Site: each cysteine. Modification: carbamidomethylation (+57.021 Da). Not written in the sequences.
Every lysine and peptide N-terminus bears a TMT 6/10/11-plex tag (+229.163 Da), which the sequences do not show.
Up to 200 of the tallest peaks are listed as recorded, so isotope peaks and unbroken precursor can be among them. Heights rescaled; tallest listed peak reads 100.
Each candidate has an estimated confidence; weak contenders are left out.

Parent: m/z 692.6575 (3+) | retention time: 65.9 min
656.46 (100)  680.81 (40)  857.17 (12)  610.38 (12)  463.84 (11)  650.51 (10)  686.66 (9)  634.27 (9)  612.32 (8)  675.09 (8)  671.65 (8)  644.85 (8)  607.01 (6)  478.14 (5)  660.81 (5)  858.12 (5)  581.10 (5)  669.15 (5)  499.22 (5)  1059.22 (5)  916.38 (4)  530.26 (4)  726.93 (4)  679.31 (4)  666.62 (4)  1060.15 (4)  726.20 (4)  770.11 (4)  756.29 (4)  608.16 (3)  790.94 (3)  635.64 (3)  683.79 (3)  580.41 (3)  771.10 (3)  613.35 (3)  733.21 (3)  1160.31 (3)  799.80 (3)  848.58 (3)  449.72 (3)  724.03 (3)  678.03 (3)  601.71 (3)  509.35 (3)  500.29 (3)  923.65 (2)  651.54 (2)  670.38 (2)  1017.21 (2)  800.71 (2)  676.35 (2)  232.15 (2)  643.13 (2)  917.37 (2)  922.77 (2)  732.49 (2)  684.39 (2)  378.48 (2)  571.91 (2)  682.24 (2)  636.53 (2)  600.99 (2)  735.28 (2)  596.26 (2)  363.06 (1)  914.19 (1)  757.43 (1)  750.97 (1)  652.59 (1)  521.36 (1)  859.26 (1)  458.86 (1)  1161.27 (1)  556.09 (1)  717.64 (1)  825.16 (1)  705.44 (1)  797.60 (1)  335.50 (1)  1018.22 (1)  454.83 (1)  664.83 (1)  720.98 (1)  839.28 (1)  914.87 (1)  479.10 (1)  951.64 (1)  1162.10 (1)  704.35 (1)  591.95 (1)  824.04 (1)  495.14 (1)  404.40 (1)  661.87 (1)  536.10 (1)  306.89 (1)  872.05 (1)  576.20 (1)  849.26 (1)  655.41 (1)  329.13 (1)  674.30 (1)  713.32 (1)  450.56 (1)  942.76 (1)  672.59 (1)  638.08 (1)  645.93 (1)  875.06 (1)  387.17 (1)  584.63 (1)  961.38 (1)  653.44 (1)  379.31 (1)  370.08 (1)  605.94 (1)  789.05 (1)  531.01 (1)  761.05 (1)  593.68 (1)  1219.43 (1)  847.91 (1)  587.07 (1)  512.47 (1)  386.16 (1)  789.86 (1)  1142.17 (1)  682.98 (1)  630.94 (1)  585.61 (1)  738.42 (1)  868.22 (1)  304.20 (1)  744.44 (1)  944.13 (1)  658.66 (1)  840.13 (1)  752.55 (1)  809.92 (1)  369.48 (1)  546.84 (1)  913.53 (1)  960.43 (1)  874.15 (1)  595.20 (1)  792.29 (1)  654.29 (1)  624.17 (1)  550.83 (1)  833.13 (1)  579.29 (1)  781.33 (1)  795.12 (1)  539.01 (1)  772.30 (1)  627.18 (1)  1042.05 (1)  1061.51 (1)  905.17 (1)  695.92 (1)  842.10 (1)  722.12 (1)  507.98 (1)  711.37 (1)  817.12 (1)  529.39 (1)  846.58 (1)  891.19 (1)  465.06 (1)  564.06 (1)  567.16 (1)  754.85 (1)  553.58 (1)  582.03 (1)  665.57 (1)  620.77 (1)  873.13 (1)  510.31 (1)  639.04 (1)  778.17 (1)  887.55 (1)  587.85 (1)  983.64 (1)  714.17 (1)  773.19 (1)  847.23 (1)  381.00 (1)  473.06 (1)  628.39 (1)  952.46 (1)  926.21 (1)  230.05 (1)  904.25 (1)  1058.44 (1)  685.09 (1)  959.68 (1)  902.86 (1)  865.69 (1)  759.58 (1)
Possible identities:
1. VGLIGSCTN[+0.9840]SSYEDMGR (confidence 0.95)
Molecular formula: C82[13C]4H139N22[15N]O32S2
Theoretical neutral mass: 2074.9502 Da
Explained intensity: 23%
Organism: Mus musculus
Residues whose order the peaks leave open: V1-L3, G5-S6, N9-S10, Y12-E13, D14-M15, G16-R17
Fragment annotation: 232.15 = y2, 463.84 = y8-H2O^2+, 478.14 = y4, 479.10 = y4 13C, 499.22 = b3, 509.35 = b8^2+, 530.26 = y9^2+, 610.38 = b10^2+, 612.32 = b4, 613.35 = b4 13C, 660.81 = y11^2+, 686.66 = precursor-H2O^3+, 726.20 = b12-H2O^2+, 756.29 = b6, 757.43 = b6 13C, 770.11 = y6, 799.80 = b13^2+, 857.17 = y7, 858.12 = y7 13C, 916.38 = b7, 917.37 = b7 13C, 1059.22 = y9, 1160.31 = y10, 1161.27 = y10 13C

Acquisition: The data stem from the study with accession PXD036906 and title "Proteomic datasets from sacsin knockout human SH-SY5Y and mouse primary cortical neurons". Taxon: Mus musculus. For digestion, trypsin was used. Fragmentation method: CID. Expect fragment mass errors of up to 0.5 m/z.